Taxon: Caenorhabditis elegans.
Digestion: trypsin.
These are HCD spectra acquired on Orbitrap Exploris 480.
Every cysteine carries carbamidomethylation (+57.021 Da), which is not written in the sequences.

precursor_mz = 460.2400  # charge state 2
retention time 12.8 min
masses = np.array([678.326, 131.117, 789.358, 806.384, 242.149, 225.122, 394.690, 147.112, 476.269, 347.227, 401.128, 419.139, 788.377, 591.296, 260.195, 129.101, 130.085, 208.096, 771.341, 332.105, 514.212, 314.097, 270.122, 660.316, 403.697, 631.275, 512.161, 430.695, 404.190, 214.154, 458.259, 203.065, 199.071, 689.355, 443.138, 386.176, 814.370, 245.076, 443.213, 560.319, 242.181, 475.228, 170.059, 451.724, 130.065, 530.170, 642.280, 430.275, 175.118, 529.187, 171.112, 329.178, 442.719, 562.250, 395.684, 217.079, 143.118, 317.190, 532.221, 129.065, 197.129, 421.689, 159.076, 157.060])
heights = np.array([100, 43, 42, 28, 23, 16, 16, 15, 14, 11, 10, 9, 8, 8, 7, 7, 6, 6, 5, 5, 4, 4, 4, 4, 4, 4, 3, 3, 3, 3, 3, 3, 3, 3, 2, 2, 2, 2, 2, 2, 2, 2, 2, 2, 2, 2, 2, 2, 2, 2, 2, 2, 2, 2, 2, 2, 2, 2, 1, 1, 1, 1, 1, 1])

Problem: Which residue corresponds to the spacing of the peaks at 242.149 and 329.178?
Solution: Here the gap is 87.029, a match for serine (S) with its residue mass of 87.032.

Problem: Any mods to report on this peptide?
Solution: No modifications to list.

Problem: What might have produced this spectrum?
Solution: LQSDESIK, 0.99

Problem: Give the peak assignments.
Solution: y1-H2O at 129.101, y1-NH3 at 130.085, y1 at 147.112, int ES-H2O at 199.071, int SD at 203.065, a2 at 214.154, int ES at 217.079, b2-NH3 at 225.122, b2 at 242.149, int DE at 245.076, y2 at 260.195, int SDE-H2O at 314.097, b3 at 329.178, int SDE at 332.105, y3 at 347.227, y7-H2O++ at 394.690, y7++ at 403.697, int SDES at 419.139, prec-NH3++ at 451.724, y4-H2O at 458.259, y4 at 476.269, y5 at 591.296, y6-H2O at 660.316, y6 at 678.326, y7-H2O at 788.377, y7-NH3 at 789.358, y7 at 806.384